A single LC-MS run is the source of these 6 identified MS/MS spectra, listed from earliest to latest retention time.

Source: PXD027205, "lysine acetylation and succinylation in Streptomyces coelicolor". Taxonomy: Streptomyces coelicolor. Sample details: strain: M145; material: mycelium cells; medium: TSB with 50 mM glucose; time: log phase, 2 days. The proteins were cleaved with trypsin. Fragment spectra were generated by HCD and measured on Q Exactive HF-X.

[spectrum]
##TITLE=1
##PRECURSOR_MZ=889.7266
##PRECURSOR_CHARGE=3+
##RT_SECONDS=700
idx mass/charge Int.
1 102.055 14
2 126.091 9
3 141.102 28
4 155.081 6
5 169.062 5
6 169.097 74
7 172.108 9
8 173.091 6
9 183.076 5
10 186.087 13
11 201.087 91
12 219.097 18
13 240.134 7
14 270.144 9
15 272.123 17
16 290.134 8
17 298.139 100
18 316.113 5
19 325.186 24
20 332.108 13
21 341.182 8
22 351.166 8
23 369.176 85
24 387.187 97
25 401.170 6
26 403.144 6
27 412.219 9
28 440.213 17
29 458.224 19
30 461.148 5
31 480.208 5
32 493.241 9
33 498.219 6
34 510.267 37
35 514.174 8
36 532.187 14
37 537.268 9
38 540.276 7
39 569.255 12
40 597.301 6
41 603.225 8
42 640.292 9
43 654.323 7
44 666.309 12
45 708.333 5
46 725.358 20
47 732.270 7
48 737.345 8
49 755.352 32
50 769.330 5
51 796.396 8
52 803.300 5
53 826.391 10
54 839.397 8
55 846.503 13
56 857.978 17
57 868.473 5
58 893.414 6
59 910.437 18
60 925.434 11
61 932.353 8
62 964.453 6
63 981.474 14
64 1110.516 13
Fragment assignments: 219.097 = y2 +EA | 290.134 = y3 +A | 387.187 = y4 +P | 458.224 = y5 +A | 755.352 = y8 +PAE | 826.391 = y9 +A | 186.087 = b2 +AN | 510.267 = b5 +PGK(+42.01) | 597.301 = b6 +S | 725.358 = b7 +Q | 839.397 = b8 +N | 910.437 = b9 +A | 981.474 = b10 +A | 1110.516 = b11 +E | 201.087 = y2-H2O | 272.123 = y3-H2O | 369.176 = y4-H2O | 440.213 = y5-H2O | 569.255 = y6-H2O | 640.292 = y7-H2O | 737.345 = y8-H2O | 169.062 = b2-NH3 | 493.241 = b5-NH3 | 708.333 = b7-NH3 | 893.414 = b9-NH3 | 964.453 = b10-NH3 | 141.102 = int. AP-CO | 155.081 = int. PG | 169.097 = int. AP | 240.134 = int. APA | 298.139 = int. EAP | 316.113 = int. DAE | 325.186 = int. PGK(+42.01) | 332.108 = int. TDD | 403.144 = int. TDDA | 412.219 = int. PGK(+42.01)S | 461.148 = int. ETDD | 537.268 = int. PAEAPA | 540.276 = int. PGK(+42.01)SQ | 654.323 = int. PGK(+42.01)SQN | 102.055 = immonium E | 126.091 = immonium K(ac)-NH3
Putative IDs: {"ANPGK(+42.01)SQNAAETDDAEAEAPAEAPAEA": "99%"}
Calculated monoisotopic mass: 2666.1580 Da

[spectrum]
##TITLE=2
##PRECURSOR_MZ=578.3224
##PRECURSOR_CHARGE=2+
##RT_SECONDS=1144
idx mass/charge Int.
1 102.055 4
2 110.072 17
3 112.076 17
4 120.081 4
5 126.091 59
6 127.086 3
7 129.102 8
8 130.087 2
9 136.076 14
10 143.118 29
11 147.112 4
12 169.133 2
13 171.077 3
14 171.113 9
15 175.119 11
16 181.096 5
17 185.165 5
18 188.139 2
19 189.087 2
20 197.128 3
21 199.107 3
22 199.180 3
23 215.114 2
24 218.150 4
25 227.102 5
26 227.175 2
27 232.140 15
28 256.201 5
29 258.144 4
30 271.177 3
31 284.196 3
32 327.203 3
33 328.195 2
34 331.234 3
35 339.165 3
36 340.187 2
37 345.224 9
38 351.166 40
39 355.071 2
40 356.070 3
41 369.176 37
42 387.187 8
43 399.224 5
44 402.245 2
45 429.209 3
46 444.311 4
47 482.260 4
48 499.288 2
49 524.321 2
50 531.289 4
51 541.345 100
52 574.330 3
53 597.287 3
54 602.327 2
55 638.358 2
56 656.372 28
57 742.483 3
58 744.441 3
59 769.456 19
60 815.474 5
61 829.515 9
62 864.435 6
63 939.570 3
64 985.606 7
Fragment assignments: 175.119 = y1 +R | 232.140 = y2 +G | 345.224 = y3 +I | 541.345 = y5 +PV | 271.177 = y5++ | 656.372 = y6 +D | 769.456 = y7 +L | 939.570 = y8 +K(+42.01) | 387.187 = b3 +ESK(+42.01) | 215.114 = y2-NH3 | 328.195 = y3-NH3 | 524.321 = y5-NH3 | 638.358 = y6-H2O | 369.176 = b3-H2O | 482.260 = b4-H2O | 597.287 = b5-H2O | 102.055 = a1 | 189.087 = a2 | 169.133 = int. PV-CO | 171.113 = int. IG | 197.128 = int. PV | 256.201 = int. K(+42.01)L-CO | 258.144 = int. SK(+42.01) | 284.196 = int. K(+42.01)L | 399.224 = int. K(+42.01)LD | 126.091 = immonium K(ac)-NH3 | 143.118 = immonium K(ac)
Putative IDs: {"ESK(+42.01)LDPVIGR": "99%"}
Calculated monoisotopic mass: 1154.6295 Da

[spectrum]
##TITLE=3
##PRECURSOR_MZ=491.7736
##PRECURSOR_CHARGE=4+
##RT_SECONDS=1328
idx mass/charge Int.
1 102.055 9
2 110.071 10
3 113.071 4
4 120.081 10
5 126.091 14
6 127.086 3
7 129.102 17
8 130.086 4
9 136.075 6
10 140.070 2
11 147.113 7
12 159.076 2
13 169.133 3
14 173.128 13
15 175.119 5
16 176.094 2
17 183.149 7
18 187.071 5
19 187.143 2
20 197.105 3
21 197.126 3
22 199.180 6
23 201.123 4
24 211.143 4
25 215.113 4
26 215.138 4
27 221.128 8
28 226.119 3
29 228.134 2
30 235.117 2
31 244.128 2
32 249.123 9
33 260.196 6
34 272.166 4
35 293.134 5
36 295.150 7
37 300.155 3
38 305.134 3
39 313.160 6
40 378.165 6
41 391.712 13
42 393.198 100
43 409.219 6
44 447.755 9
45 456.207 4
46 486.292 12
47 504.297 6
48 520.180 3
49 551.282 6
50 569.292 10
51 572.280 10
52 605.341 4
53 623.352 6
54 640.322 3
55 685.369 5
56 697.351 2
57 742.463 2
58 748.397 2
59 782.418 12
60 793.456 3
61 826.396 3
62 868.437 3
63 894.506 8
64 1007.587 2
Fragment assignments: 147.113 = y1 +K | 260.196 = y2 +L | 486.292 = y4 +PE | 623.352 = y5 +H | 793.456 = y6 +K(+42.01) | 894.506 = y7 +T | 447.755 = y7++ | 1007.587 = y8 +I | 504.297 = y8++ | 129.102 = y1-H2O | 130.086 = y1-NH3 | 605.341 = y5-H2O | 456.207 = b4-H2O | 569.292 = b5-H2O | 697.351 = b7-H2O | 826.396 = b8-H2O | 102.055 = a1 | 300.155 = int. GEL | 409.219 = int. TK(+42.01)H | 110.071 = immonium H | 126.091 = immonium K(ac)-NH3
Putative IDs: {"ETDKLAGELITK(+42.01)HPELK": "90%"}
Calculated monoisotopic mass: 1963.0626 Da

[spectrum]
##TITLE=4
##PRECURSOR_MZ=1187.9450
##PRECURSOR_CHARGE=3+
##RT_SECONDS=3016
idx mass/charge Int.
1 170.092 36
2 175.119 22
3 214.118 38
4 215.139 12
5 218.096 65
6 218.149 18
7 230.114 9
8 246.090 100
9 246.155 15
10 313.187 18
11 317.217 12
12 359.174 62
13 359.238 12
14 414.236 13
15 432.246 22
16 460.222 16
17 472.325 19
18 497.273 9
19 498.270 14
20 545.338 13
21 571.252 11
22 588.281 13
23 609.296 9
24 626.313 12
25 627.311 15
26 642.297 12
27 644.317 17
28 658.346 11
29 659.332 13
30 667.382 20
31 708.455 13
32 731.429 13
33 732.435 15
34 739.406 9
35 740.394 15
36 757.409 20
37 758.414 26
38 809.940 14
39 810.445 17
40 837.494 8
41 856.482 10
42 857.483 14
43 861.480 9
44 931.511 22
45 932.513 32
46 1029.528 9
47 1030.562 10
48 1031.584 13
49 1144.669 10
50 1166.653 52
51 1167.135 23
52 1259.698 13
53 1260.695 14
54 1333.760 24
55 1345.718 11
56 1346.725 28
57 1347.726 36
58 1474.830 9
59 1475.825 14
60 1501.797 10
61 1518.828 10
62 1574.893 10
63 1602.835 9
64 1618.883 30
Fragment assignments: 175.119 = y1 +R | 246.155 = y2 +A | 359.238 = y3 +L | 472.325 = y4 +L | 708.455 = y6 +HV | 837.494 = y7 +E | 1333.760 = y11 | 667.382 = y11++ | 1618.883 = y14 +GPM | 809.940 = y14++ | 246.090 = b2 +NM | 359.174 = b3 +I | 460.222 = b4 +T | 588.281 = b6 +GA | 571.252 = b6-NH3 | 642.297 = b7-NH3 | 218.096 = a2 | 230.114 = int. TGA | 497.273 = int. PQTK(+42.01) | 626.313 = int. PQTK(+42.01)E | 810.445 = y14++ iso1
Putative IDs: {"NMITGAAQMDGAILVVAATDGPMPQTK(+42.01)EHVLLAR": "90%"}
Calculated monoisotopic mass: 3560.8153 Da

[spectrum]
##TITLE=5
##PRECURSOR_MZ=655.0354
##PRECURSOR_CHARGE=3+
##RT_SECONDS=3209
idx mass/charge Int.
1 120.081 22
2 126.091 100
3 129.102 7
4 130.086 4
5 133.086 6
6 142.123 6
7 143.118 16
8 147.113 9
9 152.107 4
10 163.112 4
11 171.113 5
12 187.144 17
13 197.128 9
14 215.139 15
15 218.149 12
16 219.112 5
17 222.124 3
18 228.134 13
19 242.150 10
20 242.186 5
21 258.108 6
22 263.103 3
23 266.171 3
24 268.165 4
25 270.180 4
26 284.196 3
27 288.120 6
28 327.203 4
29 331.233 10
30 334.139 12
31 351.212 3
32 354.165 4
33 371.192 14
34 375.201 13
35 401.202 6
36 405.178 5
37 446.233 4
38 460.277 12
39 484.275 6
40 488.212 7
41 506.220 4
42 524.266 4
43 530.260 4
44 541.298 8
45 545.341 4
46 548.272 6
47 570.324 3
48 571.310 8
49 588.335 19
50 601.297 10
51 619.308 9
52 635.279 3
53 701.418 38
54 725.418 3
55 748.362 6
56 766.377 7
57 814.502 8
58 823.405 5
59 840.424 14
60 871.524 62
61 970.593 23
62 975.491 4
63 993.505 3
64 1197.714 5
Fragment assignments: 147.113 = y1 +K | 218.149 = y2 +A | 331.233 = y3 +I | 460.277 = y4 +E | 588.335 = y5 +Q | 701.418 = y6 +L | 351.212 = y6++ | 814.502 = y7 +I | 871.524 = y8 +G | 970.593 = y9 +V | 1197.714 = y11 +GK(+42.01) | 215.139 = b2 +LT | 401.202 = b4 +AD | 548.272 = b5 +F | 619.308 = b6 +A | 766.377 = b7 +F | 823.405 = b8 +G | 993.505 = b9 +K(+42.01) | 129.102 = y1-H2O | 130.086 = y1-NH3 | 570.324 = y5-H2O | 571.310 = y5-NH3 | 197.128 = b2-H2O | 268.165 = b3-H2O | 530.260 = b5-H2O | 601.297 = b6-H2O | 748.362 = b7-H2O | 975.491 = b9-H2O | 187.144 = a2 | 171.113 = int. GI | 219.112 = int. FA | 228.134 = int. GK(+42.01) | 242.150 = int. LQ | 242.186 = int. K(+42.01)V-CO | 258.108 = int. QE | 263.103 = int. DF | 270.180 = int. K(+42.01)V | 284.196 = int. GIL | 288.120 = int. TAD | 327.203 = int. GK(+42.01)V | 334.139 = int. ADF | 371.192 = int. LQE | 375.201 = int. FGK(+42.01) | 405.178 = int. ADFA | 484.275 = int. ILQE | 120.081 = immonium F | 126.091 = immonium K(ac)-NH3 | 143.118 = immonium K(ac)
Putative IDs: {"LTADFAFGK(+42.01)VGILQEIAK": "99%"}
Calculated monoisotopic mass: 1962.0826 Da

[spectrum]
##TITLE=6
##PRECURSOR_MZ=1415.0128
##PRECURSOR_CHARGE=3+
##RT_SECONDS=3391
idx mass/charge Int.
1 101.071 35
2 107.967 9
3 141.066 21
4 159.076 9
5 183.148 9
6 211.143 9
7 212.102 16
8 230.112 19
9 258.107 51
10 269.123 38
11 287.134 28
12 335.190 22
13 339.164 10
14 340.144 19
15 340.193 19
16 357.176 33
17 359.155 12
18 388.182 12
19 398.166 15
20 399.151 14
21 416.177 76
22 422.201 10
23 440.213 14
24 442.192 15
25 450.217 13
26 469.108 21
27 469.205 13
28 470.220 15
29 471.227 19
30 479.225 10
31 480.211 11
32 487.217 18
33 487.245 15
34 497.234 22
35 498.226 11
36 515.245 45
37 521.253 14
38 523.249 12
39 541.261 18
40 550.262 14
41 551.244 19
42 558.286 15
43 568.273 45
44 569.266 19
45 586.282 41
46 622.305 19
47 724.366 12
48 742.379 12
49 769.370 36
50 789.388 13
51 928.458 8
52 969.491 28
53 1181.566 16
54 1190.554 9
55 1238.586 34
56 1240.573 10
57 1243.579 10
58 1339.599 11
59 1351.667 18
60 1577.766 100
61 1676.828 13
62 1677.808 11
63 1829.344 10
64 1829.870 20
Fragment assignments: 335.190 = y3 +STK | 450.217 = y4 +D | 521.253 = y5 +A | 622.305 = y6 +T | 769.370 = y7 +F | 969.491 = y9 +TV | 1181.566 = y11 +PD | 1238.586 = y12 +G | 1351.667 = y13 +L | 1577.766 = y15 +PE | 789.388 = y15++ | 1676.828 = y16 +V | 159.076 = b2 +GT | 287.134 = b3 +Q | 416.177 = b4 +E | 515.245 = b5 +V | 586.282 = b6 +A | 141.066 = b2-H2O | 269.123 = b3-H2O | 398.166 = b4-H2O | 399.151 = b4-NH3 | 497.234 = b5-H2O | 498.226 = b5-NH3 | 568.273 = b6-H2O | 388.182 = a4 | 558.286 = a6 | 183.148 = int. PL-CO | 211.143 = int. PL | 212.102 = int. TQ-H2O | 230.112 = int. TQ | 258.107 = int. QE | 339.164 = int. QEV-H2O | 357.176 = int. QEV | 359.155 = int. TQE | 471.227 = int. PLEM | 742.379 = int. PLEMTK(+42.01) | 101.071 = immonium Q
Putative IDs: {"GTQEVAPLEMTK(+42.01)WFDTNYHYLVPELGPDTVFTADSTK": "90%"}
Calculated monoisotopic mass: 4242.0143 Da